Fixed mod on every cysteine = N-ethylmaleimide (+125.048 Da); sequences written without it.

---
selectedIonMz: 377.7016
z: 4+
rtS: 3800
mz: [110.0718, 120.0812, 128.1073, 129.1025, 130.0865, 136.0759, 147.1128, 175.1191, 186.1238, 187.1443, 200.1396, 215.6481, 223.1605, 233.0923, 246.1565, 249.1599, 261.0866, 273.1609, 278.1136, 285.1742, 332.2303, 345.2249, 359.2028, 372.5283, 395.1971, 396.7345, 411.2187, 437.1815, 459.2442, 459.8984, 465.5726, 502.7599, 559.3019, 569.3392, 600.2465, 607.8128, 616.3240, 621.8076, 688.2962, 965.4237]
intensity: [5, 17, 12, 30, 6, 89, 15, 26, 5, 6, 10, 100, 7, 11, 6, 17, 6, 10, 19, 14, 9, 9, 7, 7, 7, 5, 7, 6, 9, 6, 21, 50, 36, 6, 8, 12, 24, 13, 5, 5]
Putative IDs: {"LYNLSKEDDVRR": "99%"}
Chemical formula: C64H106N20O22
Calculated mass: 1506.7791 Da
Precursor mass error: -1.2 ppm
Intensity explained: 64%
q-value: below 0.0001
Residues the ladder does not order: E7-D8, V10-R11
Fragment assignments:
136.0759 → imm Y
175.1191 → y1
215.6481 → y3++
249.1599 → a2
273.1609 → y4++
278.1136 → int(YN)
395.1971 → y6++
411.2187 → y10+++
459.2442 → y7++
465.5726 → y11+++
502.7599 → y8++
559.3019 → y9++
607.8128 → y10-NH3++
616.3240 → y10++

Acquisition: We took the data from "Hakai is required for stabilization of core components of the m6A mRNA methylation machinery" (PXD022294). Origin (species): Drosophila melanogaster. The study asks how the E3 ubiquitin ligase Hakai contributes to the m6A mRNA methyltransferase complex in Drosophila S2R+ cells. Proteome analyses compared Hakai-depleted cells with lacZ dsRNA control cells using SILAC forward and reverse label swaps, and label-free proteomes were acquired for control knockdowns. The sample: strain: S2R+; material: cells; genotype: control knockdown (lacZ dsRNA). The proteins were cleaved with trypsin. Fragmentation was carried out by HCD, with Q Exactive Plus as the instrument.